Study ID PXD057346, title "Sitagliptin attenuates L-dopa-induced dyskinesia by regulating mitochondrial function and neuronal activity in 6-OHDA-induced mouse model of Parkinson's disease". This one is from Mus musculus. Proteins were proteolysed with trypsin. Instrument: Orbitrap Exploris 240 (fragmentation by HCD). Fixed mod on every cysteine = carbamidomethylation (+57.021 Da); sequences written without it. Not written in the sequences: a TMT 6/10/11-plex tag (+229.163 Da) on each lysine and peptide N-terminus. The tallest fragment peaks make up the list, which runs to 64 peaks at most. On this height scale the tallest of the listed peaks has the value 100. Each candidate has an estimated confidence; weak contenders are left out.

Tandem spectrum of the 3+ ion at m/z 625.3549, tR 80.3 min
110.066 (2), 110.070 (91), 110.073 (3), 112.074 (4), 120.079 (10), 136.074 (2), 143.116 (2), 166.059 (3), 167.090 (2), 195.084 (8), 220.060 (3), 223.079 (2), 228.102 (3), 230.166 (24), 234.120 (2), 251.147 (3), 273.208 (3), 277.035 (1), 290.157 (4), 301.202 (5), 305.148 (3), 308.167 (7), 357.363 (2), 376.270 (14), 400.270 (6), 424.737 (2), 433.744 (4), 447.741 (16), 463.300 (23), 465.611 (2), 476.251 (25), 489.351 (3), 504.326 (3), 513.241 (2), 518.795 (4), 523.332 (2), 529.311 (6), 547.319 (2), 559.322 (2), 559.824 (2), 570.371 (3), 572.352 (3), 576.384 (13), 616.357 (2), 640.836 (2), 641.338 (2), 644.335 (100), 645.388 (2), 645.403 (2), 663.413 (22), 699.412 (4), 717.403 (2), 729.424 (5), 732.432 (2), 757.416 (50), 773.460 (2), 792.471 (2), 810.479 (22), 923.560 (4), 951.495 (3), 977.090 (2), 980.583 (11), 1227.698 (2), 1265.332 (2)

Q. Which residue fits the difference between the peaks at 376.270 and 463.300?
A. The gap is 87.030, which matches serine (S), residue mass 87.032.

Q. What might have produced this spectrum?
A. AVEDIHGLFSLSK
Assignment confidence: confident
Other candidates: none close

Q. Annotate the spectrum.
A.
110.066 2 ?
110.070 91 Imm-H
110.073 3 ?
112.074 4 ?
120.079 10 Imm-F
136.074 2 ?
143.116 2 ?
166.059 3 ?
167.090 2 HG-CO internal
195.084 8 HG internal
220.060 3 ?
223.079 2 ?
228.102 3 ?
230.166 24 whole tag
234.120 2 ?
251.147 3 IH internal
273.208 3 a1
277.035 1 ?
290.157 4 ?
301.202 5 b1
305.148 3 ?
308.167 7 IHG internal
357.363 2 ?
376.270 14 y1
400.270 6 b2
424.737 2 ?
433.744 4 ?
447.741 16 b6++
463.300 23 y2
465.611 2 ?
476.251 25 b7++
489.351 3 ?
504.326 3 ?
513.241 2 ?
518.795 4 ?
523.332 2 ?
529.311 6 b3
547.319 2 ?
559.322 2 y8++
559.824 2 y8++ M+1
570.371 3 ?
572.352 3 ?
576.384 13 y3
616.357 2 ?
640.836 2 b10-H2O++
641.338 2 b10-H2O++ M+1
644.335 100 b4
645.388 2 ?
645.403 2 y4-H2O
663.413 22 y4
699.412 4 ?
717.403 2 ?
729.424 5 a5
732.432 2 ?
757.416 50 b5
773.460 2 ?
792.471 2 y5-H2O
810.479 22 y5
923.560 4 y6
951.495 3 b7
977.090 2 ?
980.583 11 y7
1227.698 2 ?
1265.332 2 ?

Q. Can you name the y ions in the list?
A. y1, y2, y3, y4, y5, y6, y7 and y8.

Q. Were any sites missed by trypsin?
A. None.